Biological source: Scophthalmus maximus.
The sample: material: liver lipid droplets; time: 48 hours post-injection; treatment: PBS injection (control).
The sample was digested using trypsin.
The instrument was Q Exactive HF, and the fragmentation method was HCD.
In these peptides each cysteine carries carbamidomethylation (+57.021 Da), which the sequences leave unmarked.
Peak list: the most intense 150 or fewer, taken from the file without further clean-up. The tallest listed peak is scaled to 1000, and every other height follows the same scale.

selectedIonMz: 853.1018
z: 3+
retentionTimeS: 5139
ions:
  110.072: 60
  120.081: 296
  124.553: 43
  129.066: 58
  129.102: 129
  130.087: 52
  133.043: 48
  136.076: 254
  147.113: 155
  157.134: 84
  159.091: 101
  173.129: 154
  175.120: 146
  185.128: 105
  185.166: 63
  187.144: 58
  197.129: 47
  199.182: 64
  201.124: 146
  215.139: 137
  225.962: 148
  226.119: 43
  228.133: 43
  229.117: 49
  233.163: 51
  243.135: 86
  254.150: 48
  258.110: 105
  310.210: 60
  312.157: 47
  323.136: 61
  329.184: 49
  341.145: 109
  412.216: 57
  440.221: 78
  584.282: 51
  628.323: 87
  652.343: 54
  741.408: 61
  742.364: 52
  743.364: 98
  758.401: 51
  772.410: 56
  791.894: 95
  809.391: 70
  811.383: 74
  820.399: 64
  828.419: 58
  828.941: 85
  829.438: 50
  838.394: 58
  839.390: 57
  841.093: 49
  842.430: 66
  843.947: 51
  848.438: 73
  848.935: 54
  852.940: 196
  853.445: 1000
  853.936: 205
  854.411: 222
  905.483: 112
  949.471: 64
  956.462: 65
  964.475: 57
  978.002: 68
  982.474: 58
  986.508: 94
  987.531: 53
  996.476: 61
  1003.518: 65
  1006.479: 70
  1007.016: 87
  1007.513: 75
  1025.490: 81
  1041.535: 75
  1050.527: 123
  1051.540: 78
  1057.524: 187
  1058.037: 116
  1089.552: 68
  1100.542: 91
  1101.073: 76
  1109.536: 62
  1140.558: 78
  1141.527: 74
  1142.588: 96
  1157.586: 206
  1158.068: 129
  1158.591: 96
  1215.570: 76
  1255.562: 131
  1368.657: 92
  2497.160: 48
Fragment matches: 110.072 = immonium H, 136.076 = immonium Y, 175.120 = y1, 258.110 = b2, 329.184 = internal-QTV, 341.145 = b3-H2O, 440.221 = b4-H2O, 791.894 = y13++, 811.383 = y6, 848.438 = y14++, 848.935 = y14++ isotope, 978.002 = y16-NH3++, 986.508 = y16++, 1041.535 = y17-H2O++, 1050.527 = y17++, 1140.558 = y9, 1255.562 = y10, 1368.657 = y11
Interpretation: EQTVQYILTLIDDTLQENHQR
Confidence: near certain
Alternatives: -
Calculated monoisotopic mass: 2556.2820 Da
Error: +0.6 ppm
Bonds covered: 10 of 20
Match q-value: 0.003
Order taken from the database: E1-Q2, T3-V4, Y6-I7, T9-L10, D13-L15, Q16-Q20